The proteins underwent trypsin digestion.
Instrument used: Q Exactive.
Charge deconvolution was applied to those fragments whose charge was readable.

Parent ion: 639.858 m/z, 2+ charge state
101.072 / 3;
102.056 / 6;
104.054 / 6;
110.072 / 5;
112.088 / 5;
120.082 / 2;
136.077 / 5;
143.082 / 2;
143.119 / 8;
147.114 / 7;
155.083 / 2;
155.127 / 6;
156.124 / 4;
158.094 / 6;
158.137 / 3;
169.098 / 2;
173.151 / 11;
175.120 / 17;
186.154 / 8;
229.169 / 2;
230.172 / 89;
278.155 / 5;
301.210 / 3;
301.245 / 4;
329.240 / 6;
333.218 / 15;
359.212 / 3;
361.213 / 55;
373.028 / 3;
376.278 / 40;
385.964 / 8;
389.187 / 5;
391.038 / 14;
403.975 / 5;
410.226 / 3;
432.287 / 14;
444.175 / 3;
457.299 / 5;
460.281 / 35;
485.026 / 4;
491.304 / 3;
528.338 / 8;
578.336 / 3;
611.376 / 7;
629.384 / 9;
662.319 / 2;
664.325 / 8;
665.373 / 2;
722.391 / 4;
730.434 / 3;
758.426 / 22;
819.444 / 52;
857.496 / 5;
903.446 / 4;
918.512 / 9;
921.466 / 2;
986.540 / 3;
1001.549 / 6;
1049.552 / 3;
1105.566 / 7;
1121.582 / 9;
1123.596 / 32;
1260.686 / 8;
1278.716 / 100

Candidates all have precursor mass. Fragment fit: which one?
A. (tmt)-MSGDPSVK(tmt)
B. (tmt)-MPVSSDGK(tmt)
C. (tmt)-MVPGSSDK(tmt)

C: (tmt)-MVPGSSDK(tmt).

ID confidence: 0.99
Peak identities: 1278.72 = parent | 230.17 = cleaved tag | 361.21 = b1 | 819.44 = y6 | 376.28 = y1 | 460.28 = b2 | 333.22 = a1 | 432.29 = a2 | 918.51 = y7 | 104.05 = imm. M | 722.39 = y5 | 903.45 = b7 | 578.34 = y3 | 491.30 = y2 | 444.18 = internal PGSSD | 410.23 = y6++ | 665.37 = y4